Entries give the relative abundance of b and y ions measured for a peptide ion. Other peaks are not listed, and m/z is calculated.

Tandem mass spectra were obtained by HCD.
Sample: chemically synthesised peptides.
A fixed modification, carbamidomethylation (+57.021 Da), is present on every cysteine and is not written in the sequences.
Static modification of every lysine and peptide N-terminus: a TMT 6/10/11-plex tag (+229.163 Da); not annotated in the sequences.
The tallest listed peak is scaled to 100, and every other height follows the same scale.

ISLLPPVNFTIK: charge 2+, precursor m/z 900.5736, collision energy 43
- 343.254;33 <b1>
- 376.276;46 <y1>
- 430.286;100 <b2>
- 489.360;16 <y2>
- 543.370;90 <b3>
- 590.407;21 <y3>
- 656.454;45 <b4>
- 737.476;12 <y4>
- 851.519;11 <y5>
- 950.587;4 <y6>
- 1047.640;13 <y7>
- 1144.693;27 <y8>

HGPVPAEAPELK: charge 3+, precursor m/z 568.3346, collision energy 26
- 261.155;2 <b3++>
- 310.690;16 <b4++>
- 358.231;100 <y4++>
- 367.229;7 <b1>
- 376.276;19 <y1>
- 393.750;13 <y5++>
- 394.734;17 <b6++>
- 424.251;4 <b2>
- 459.256;51 <b7++>
- 489.360;24 <y2>
- 494.774;45 <b8++>
- 542.316;13 <y8++>
- 607.822;5 <b10++>
- 618.402;13 <y3>
- 620.372;62 <b4>
- 715.455;78 <y4>
- 786.492;9 <y5>
- 788.462;4 <b6>
- 915.535;4 <y6>
- 917.504;10 <b7>
- 986.572;2 <y7>
- 988.541;22 <b8>
- 1083.625;1 <y8>

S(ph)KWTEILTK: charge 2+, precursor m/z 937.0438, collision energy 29
- 376.276;62 <y1>
- 397.169;18 <b1>
- 477.323;61 <y2>
- 590.407;54 <y3>
- 703.492;37 <y4>
- 738.963;100 <y8++>
- 749.410;18 <b8++>
- 832.534;14 <y5>
- 933.582;36 <y6>
- 1119.661;28 <y7>
- 1476.919;18 <y8>

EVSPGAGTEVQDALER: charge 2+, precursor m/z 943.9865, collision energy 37
- 175.119;41 <y1>
- 304.162;4 <y2>
- 359.213;100 <b1>
- 417.246;5 <y3>
- 458.281;56 <b2>
- 488.283;94 <y4>
- 545.313;58 <b3>
- 603.310;7 <y5>
- 642.366;2 <b4>
- 671.833;3 <y13++>
- 699.387;11 <b5>
- 715.350;2 <y14++>
- 731.368;5 <y6>
- 770.425;13 <b6>
- 827.446;7 <b7>
- 830.437;15 <y7>
- 928.494;5 <b8>
- 959.479;4 <y8>
- 1057.536;16 <b9>
- 1060.527;3 <y9>
- 1117.548;10 <y10>
- 1156.605;6 <b10>
- 1188.585;5 <y11>
- 1245.607;9 <y12>
- 1284.663;2 <b11>
- 1342.660;35 <y13>
- 1399.690;8 <b12>
- 1429.692;16 <y14>
- 1470.727;2 <b13>
- 1528.760;10 <y15>

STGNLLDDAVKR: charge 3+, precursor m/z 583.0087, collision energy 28
- 175.119;17 <y1>
- 266.692;1 <y2++>
- 316.226;2 <y3++>
- 317.202;4 <b1>
- 351.745;100 <y4++>
- 409.258;68 <y5++>
- 418.250;2 <b2>
- 466.772;4 <y6++>
- 475.271;1 <b3>
- 523.314;2 <y7++>
- 532.377;1 <y2>
- 579.856;1 <y8++>
- 589.314;9 <b4>
- 665.388;2 <y10++>
- 702.398;8 <b5>
- 715.912;3 <y11++>
- 786.953;12 <b11++>
- 815.482;2 <b6>
- 930.509;12 <b7>
- 932.536;2 <y6>
- 1045.536;12 <b8>

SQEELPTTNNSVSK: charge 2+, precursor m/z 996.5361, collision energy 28
- 317.202;8 <b1>
- 376.276;16 <y1>
- 445.261;11 <b2>
- 463.308;30 <y2>
- 562.376;6 <y3>
- 574.303;19 <b3>
- 588.825;3 <y9++>
- 645.367;2 <y10++>
- 649.408;7 <y4>
- 703.346;50 <b4>
- 763.451;6 <y5>
- 816.430;100 <b5>
- 838.439;3 <y13++>
- 877.494;10 <y6>
- 913.483;3 <b6>
- 978.542;14 <y7>
- 1014.531;6 <b7>
- 1079.589;4 <y8>
- 1115.578;4 <b8>
- 1176.642;68 <y9>
- 1229.621;3 <b9>
- 1289.726;13 <y10>
- 1343.664;2 <b10>
- 1418.769;4 <y11>
- 1430.696;3 <b11>
- 1529.765;3 <b12>